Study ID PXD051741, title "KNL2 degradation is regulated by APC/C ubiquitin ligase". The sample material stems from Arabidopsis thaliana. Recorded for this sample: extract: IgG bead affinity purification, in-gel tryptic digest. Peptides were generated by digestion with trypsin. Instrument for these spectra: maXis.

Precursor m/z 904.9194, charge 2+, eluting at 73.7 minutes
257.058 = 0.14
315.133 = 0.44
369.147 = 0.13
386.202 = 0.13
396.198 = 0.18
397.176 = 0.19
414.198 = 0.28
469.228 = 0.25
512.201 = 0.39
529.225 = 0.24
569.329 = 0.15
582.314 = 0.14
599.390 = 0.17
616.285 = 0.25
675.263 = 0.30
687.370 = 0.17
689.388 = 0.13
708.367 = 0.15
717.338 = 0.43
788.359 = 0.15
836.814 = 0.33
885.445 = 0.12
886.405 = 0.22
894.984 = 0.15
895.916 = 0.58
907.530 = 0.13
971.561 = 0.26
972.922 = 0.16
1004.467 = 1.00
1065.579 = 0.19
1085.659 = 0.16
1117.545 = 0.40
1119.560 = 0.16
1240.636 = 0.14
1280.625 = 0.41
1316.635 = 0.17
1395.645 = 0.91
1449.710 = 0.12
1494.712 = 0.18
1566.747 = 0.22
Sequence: QDAVDYLTWTFMYR - secure
Mass error: +0.2 ppm | Intensity explained: 65% | Bonds covered: 8 of 13 | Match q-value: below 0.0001
What each peak is: 315.133 b3 | 386.202 a4 | 397.176 b4-NH3 | 414.198 b4 | 469.228 y3 | 512.201 b5-NH3 | 529.225 b5 | 616.285 y4 | 675.263 b6-NH3 | 717.338 y5 | 788.359 b7-NH3 | 886.405 y6-NH3 | 895.916 precursor-H2O 2+ | 1004.467 y7 | 1117.545 y8 | 1280.625 y9 | 1395.645 y10 | 1494.712 y11